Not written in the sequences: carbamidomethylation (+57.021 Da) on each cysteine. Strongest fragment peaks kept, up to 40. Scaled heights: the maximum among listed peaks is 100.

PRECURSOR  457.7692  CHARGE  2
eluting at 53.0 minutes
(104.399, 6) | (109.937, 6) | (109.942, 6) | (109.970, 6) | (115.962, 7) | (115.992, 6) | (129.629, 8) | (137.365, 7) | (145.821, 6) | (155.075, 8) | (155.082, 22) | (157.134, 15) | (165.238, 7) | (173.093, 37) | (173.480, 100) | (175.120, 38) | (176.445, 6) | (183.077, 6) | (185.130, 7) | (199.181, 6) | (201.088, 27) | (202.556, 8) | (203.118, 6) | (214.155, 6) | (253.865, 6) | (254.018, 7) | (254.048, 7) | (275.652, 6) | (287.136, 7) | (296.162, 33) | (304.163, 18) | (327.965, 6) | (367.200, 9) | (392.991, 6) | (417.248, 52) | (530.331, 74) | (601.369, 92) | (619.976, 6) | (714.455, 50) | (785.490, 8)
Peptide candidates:
* EALALLER	0.99
Chemical formula: C40H71N11O13
Calculated monoisotopic mass: 913.5233 Da
Share of listed intensity explained: 64%
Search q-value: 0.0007
Protein match: TPR domain protein (DVU_2070, Q72AC7)
Protein positions: 143-150
Taxon: Nitratidesulfovibrio vulgaris
Observed mass: 913.524 Da
Order not shown by the fragments: none
Labelled peaks: 157.134 (AL-CO internal), 173.093 (a2+), 175.120 (y1+), 183.077 (b2-H2O+), 185.130 (AL internal), 201.088 (b2+), 287.136 (y2-NH3+), 296.162 (b3-H2O+), 304.163 (y2+), 367.200 (b4-H2O+), 417.248 (y3+), 530.331 (y4+), 601.369 (y5+), 714.455 (y6+), 785.490 (y7+)

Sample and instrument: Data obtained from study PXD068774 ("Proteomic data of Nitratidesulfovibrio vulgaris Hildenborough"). Source organism: Nitratidesulfovibrio vulgaris str. Hildenborough. Experimental condition: strain: Hildenborough DSM 644; material: whole cell pellet; treatment: no sulfamethoxazole; dose: 0 µM; medium: hydrogen, acetate, sulfate; time: day 31, late stationary phase; extract: tryptic digest of crude extract. The enzyme used for digestion was trypsin. Instrument and fragmentation method: Orbitrap Fusion, HCD.